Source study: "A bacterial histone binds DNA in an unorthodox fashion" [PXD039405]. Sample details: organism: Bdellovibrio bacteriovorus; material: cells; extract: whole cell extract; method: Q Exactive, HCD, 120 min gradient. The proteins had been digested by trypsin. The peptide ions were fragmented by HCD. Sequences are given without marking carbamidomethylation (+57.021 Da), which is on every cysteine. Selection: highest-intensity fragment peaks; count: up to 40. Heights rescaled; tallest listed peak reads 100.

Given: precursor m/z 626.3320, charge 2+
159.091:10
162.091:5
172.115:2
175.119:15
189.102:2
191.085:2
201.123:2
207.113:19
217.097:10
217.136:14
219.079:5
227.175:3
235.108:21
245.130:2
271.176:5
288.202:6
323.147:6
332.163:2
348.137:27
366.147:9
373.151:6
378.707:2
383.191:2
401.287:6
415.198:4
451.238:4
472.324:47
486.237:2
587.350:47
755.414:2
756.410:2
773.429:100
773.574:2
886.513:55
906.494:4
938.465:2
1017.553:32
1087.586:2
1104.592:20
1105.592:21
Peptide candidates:
#1 FSMLWDALLR (prob. 99%)
Modifications: none
Elemental formula: C59H90N14O14S
Monoisotopic mass: 1250.6482 Da
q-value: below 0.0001
Stretches of unproven order: none
What each peak is: [(159.091, "W immonium"), (175.119, "y1"), (191.085, "internal SM-CO"), (207.113, "a2"), (217.097, "b2-H2O"), (217.136, "internal ML-CO"), (219.079, "internal SM"), (227.175, "internal LL"), (235.108, "b2"), (245.130, "internal ML"), (271.176, "y2-NH3"), (288.202, "y2"), (332.163, "internal SML"), (348.137, "b3-H2O"), (366.147, "b3"), (373.151, "internal WDA"), (378.707, "y6-NH3++"), (401.287, "y3"), (415.198, "internal LWD"), (472.324, "y4"), (486.237, "internal LWDA"), (587.350, "y5"), (755.414, "y6-H2O"), (756.410, "y6-NH3"), (773.429, "y6"), (886.513, "y7"), (1017.553, "y8"), (1104.592, "y9"), (1105.592, "y9 isotope")]